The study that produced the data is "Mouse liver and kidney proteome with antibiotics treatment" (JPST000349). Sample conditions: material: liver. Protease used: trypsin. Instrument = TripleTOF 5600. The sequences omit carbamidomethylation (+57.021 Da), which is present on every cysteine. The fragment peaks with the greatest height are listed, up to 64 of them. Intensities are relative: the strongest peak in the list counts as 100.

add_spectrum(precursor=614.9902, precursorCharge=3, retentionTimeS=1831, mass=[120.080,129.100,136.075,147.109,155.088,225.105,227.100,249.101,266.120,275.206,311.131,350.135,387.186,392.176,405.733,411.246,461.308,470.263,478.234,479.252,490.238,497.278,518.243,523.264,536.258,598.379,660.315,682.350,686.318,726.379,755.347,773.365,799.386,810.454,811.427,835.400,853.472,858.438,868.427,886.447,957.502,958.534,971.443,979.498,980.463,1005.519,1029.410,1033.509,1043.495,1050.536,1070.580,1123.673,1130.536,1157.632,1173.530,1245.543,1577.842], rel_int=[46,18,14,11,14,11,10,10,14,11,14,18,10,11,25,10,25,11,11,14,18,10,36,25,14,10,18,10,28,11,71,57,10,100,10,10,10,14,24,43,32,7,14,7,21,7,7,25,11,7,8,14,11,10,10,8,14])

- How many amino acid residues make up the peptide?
  Residues: 16.

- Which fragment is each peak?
  275.206 y2
461.308 y4
598.379 y5
810.454 y7
405.733 y7²⁺
957.502 y8
479.252 y8²⁺
1070.580 y9
1157.632 y10
1577.842 y14
266.120 b2
523.264 b5
686.318 b6
773.365 b7
387.186 b7²⁺
886.447 b8
1033.509 b9
470.263 y8-H2O²⁺
249.101 b2-NH3
755.347 b7-H2O
868.427 b8-H2O
1005.519 a9
120.080 immonium F
136.075 immonium Y

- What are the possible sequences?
  HQGSLYSLFPDHSVKK
Reliability: 99%

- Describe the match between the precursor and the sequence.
  Compared with the calculated m/z (614.9881), the error amounts to +3.4 ppm.

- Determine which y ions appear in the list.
  y2, y4, y5, y7, y8, y9, y10 and y14.

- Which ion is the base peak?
  The identity of the m/z 810.454 peak is y7: the last 7 residues (PDHSVKK), charge 1+.